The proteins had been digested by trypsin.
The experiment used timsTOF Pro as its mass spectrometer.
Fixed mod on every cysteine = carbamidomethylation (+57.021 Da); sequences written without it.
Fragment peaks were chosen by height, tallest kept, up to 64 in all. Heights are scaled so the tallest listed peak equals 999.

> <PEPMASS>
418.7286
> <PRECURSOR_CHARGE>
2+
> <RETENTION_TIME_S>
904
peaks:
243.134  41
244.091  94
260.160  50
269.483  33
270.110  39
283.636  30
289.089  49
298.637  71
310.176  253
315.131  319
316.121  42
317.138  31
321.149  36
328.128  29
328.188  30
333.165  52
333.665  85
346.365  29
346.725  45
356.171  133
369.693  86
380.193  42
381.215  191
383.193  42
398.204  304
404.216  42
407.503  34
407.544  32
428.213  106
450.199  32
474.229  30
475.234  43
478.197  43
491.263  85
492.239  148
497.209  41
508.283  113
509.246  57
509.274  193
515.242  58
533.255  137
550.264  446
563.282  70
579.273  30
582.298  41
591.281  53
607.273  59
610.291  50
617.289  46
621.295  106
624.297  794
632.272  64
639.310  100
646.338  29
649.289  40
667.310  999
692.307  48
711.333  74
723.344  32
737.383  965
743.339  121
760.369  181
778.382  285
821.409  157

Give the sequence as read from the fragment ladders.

For precursor m/z 418.7286 and charge 2+: neutral mass 835.443 Da.

y ladder (C-terminus first), start = water + proton (19.018):
y2 310.176: +291.158 = perhaps K + Y (order unknown)
y3 381.215: +71.039 = A
y4 509.274: +128.059 = Q
y5 624.297: +115.023 = D
y6 737.383: +113.086 = L/I
Remainder from the last y ion to MH+: 99.07 = V

Result: VLDQA{291.158}, incomplete where a mass is shown. Leu and Ile weigh the same, so both are written L.

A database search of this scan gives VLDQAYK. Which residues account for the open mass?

291.158: YK, 291.158 by calculation
Total: 835.444 Da calculated, 835.443 Da from the precursor.

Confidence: 0.99
Fragment matches:
* 310.18 = y2
* 315.13 = internal DQA
* 328.19 = b3
* 381.22 = y3
* 428.21 = internal LDQA
* 478.20 = internal DQAY
* 491.26 = y4-H2O
* 492.24 = y4-NH3
* 509.27 = y4
* 607.27 = y5-NH3
* 624.30 = y5
* 737.38 = y6